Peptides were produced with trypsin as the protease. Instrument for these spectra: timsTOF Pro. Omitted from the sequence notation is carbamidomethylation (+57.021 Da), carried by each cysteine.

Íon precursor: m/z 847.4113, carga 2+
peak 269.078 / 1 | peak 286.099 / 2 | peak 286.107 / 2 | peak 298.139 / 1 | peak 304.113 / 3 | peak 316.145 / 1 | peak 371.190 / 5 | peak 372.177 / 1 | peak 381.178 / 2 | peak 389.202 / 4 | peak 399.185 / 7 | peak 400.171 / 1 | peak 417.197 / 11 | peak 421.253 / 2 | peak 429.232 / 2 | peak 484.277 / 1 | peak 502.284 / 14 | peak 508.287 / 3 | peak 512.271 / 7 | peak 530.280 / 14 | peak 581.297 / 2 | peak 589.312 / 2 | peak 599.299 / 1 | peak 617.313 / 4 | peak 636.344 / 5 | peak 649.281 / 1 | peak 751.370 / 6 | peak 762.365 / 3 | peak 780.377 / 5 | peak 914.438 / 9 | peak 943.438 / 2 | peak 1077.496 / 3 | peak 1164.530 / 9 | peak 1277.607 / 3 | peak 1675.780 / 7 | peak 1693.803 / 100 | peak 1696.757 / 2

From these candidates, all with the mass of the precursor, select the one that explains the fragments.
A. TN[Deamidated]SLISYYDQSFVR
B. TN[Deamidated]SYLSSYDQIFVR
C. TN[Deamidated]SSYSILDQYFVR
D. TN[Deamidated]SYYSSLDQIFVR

Selected: A, TN[Deamidated]SLISYYDQSFVR. Matched b and y ion counts: 14 for A, 2 for B, 2 for C and 2 for D.

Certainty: good
Matched peaks: 421.25: y3+; 508.29: y4+; 636.34: y5+; 751.37: y6+; 914.44: y7+; 1077.50: y8+; 1164.53: y9+; 1277.61: y10+; 304.11: b3+; 417.20: b4+; 530.28: b5+; 617.31: b6+; 780.38: b7+; 943.44: b8+; 399.19: b4-H2O+; 400.17: b4-NH3+; 512.27: b5-H2O+; 599.30: b6-H2O+; 762.37: b7-H2O+; 389.20: a4+; 502.28: a5+; 1693.80: precursor+; 429.23: int(N[Deamidated]SLI)